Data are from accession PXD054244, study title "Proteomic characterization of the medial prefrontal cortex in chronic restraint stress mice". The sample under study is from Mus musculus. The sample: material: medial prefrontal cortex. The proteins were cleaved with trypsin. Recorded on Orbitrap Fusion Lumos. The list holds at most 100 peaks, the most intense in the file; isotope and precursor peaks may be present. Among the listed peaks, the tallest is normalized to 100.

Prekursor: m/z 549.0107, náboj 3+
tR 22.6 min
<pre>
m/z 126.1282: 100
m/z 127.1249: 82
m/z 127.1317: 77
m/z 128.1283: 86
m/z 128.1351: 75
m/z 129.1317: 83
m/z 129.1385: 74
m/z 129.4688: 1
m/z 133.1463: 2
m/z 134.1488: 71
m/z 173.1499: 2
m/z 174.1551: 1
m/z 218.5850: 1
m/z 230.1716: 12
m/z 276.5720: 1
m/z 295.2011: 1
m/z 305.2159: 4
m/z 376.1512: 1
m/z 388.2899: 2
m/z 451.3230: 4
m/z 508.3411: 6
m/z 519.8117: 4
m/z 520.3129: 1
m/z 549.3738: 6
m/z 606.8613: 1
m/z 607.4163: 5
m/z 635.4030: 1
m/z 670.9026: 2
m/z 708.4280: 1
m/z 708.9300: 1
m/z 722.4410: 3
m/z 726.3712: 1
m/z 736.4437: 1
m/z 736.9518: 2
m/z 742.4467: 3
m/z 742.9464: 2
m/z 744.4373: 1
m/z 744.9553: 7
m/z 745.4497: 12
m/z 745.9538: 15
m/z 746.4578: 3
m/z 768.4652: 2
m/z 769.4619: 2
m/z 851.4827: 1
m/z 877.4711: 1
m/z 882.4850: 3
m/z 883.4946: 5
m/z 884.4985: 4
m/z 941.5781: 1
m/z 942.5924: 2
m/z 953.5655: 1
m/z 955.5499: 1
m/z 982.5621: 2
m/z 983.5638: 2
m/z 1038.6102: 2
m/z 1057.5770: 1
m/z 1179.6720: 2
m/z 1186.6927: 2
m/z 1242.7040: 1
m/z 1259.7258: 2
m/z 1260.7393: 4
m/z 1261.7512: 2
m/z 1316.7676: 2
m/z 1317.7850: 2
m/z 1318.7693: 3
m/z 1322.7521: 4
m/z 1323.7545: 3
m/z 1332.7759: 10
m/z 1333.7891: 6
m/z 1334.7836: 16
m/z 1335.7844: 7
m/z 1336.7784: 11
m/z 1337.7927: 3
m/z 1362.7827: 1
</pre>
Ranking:
- (tmtpro)-GK(tmtpro)EDVGK(tmtpro)	90%
Modified residues: a TMTpro tag on the N-terminus, a TMTpro tag on K2 and a TMTpro tag on K7 | Formula: C54[13C]21H128N12[15N]6O21 | Monoisotopic mass: 1644.0028 Da | Precursor mass error: +4.5 ppm | Intensity explained: 78% | Cleavages seen: 5 of 6 | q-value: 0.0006 | Protein match: Protein RER1 (Rer1, Q9CQU3) | Species: Mus musculus | Neutral mass: 1644.010 Da | Order taken from the database: G1-K2
Fragment matches: 126.1282 (reporter ion), 127.1249 (reporter ion), 127.1317 (reporter ion), 128.1283 (reporter ion), 128.1351 (reporter ion), 129.1317 (reporter ion), 129.1385 (reporter ion), 133.1463 (reporter ion), 134.1488 (reporter ion), 305.2159 (intact tag), 451.3230 (y1), 508.3411 (y2), 519.8117 (b4++), 520.3129 (b4++ isotope), 607.4163 (y3), 722.4410 (y4), 851.4827 (y5), 1038.6102 (b4)